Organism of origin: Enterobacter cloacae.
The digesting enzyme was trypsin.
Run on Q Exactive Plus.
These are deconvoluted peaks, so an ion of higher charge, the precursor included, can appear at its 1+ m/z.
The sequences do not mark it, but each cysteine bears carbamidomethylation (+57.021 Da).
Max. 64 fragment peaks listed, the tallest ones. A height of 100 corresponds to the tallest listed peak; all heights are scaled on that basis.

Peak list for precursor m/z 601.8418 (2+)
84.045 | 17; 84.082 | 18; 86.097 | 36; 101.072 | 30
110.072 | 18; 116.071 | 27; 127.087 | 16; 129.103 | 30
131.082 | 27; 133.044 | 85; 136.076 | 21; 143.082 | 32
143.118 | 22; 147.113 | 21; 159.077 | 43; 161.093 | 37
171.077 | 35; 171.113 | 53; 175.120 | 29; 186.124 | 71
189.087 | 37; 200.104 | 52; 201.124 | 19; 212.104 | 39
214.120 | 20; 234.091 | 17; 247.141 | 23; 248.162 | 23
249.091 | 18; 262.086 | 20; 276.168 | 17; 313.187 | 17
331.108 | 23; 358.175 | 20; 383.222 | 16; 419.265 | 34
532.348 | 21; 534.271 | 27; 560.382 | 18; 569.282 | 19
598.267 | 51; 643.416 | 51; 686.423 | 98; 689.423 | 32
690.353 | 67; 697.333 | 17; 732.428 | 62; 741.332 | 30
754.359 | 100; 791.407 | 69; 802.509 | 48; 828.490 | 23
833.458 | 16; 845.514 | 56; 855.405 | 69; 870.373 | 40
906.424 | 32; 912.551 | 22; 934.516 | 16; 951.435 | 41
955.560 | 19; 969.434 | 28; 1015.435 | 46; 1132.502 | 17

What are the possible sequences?
ASAQLEAIK[Carbamyl]TK (90%)

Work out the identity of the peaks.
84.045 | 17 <imm(E-H2O)>; 84.082 | 18 <imm(K-NH3)>; 86.097 | 36 <imm(L/I)>; 101.072 | 30 <imm(Q)>
110.072 | 18 <n/a>; 116.071 | 27 <n/a>; 127.087 | 16 <n/a>; 129.103 | 30 <y1-H2O>
131.082 | 27 <a2>; 133.044 | 85 <n/a>; 136.076 | 21 <n/a>; 143.082 | 32 <n/a>
143.118 | 22 <n/a>; 147.113 | 21 <y1>; 159.077 | 43 <b2>; 161.093 | 37 <n/a>
171.077 | 35 <n/a>; 171.113 | 53 <n/a>; 175.120 | 29 <n/a>; 186.124 | 71 <n/a>
189.087 | 37 <n/a>; 200.104 | 52 <n/a>; 201.124 | 19 <n/a>; 212.104 | 39 <b3-H2O>
214.120 | 20 <n/a>; 234.091 | 17 <n/a>; 247.141 | 23 <n/a>; 248.162 | 23 <y2>
249.091 | 18 <n/a>; 262.086 | 20 <n/a>; 276.168 | 17 <n/a>; 313.187 | 17 <n/a>
331.108 | 23 <n/a>; 358.175 | 20 <b4>; 383.222 | 16 <n/a>; 419.265 | 34 <y3>
532.348 | 21 <y4>; 534.271 | 27 <n/a>; 560.382 | 18 <n/a>; 569.282 | 19 <n/a>
598.267 | 51 <n/a>; 643.416 | 51 <n/a>; 686.423 | 98 <n/a>; 689.423 | 32 <n/a>
690.353 | 67 <n/a>; 697.333 | 17 <n/a>; 732.428 | 62 <y6>; 741.332 | 30 <n/a>
754.359 | 100 <n/a>; 791.407 | 69 <n/a>; 802.509 | 48 <n/a>; 828.490 | 23 <y7-NH3>
833.458 | 16 <n/a>; 845.514 | 56 <y7>; 855.405 | 69 <n/a>; 870.373 | 40 <n/a>
906.424 | 32 <n/a>; 912.551 | 22 <n/a>; 934.516 | 16 <n/a>; 951.435 | 41 <n/a>
955.560 | 19 <y8-H2O>; 969.434 | 28 <n/a>; 1015.435 | 46 <n/a>; 1132.502 | 17 <n/a>